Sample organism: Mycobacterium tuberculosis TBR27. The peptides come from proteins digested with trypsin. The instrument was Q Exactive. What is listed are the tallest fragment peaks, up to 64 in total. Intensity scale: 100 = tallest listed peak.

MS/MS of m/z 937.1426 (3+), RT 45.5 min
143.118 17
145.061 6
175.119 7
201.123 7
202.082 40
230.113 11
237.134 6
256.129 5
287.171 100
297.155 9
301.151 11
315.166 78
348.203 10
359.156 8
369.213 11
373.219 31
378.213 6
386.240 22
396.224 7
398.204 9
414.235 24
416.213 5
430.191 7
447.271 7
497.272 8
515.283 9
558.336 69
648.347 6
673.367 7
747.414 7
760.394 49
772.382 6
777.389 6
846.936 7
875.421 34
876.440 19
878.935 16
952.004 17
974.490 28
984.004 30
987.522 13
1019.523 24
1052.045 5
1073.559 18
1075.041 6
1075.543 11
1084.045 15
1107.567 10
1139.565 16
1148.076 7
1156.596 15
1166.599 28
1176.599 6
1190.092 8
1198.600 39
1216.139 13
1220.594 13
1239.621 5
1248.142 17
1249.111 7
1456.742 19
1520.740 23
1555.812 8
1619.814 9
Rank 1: SGGIVTQEAPIHVSNVM[Oxidation]VVDSDGKPTR
Reliability: almost certain, 99%
Modified residues: oxidation on M17
Calculated mass: 2808.4076 Da
Precursor mass error: -0.6 ppm
Backbone bonds with an ion: 20 of 26
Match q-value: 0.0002
Fragment ions: b2 at 145.061; y1 at 175.119; int(VT) at 201.123; b3 at 202.082; int(TQ) at 230.113; int(HV) at 237.134; a4 at 287.171; b4-H2O at 297.155; int(VSN) at 301.151; b4 at 315.166; int(PIH) at 348.203; int(TQE) at 359.156; y3 at 373.219; a5 at 386.240; b5-H2O at 396.224; int(DGKP) at 398.204; b5 at 414.235; int(TQEA) at 430.191; int(PIHV) at 447.271; b6-H2O at 497.272; b6 at 515.283; y5 at 558.336; int(PIHVSN) at 648.347; y6 at 673.367; y7 at 760.394; b8 at 772.382; y16-CH4SO^2+ at 846.936; y8 at 875.421; y16^2+ at 878.935; y18-CH4SO^2+ at 952.004; y9 at 974.490; y18^2+ at 984.004; y19-CH4SO^2+ at 987.522; y19^2+ at 1019.523; y20-CH4SO^2+ at 1052.045; y10 at 1073.559; y20-H2O^2+ at 1075.041; y20-H2O^2+ M+1 at 1075.543; y20^2+ at 1084.045; y21-NH3^2+ at 1139.565; y21^2+ at 1148.076; y11-CH4SO at 1156.596; y22-CH4SO^2+ at 1166.599; y22-NH3^2+ at 1190.092; y22^2+ at 1198.600; y23-CH4SO^2+ at 1216.139; y11 at 1220.594; y23-NH3^2+ at 1239.621; y23^2+ at 1248.142; y14-CH4SO at 1456.742; y14 at 1520.740; y15-CH4SO at 1555.812; y15 at 1619.814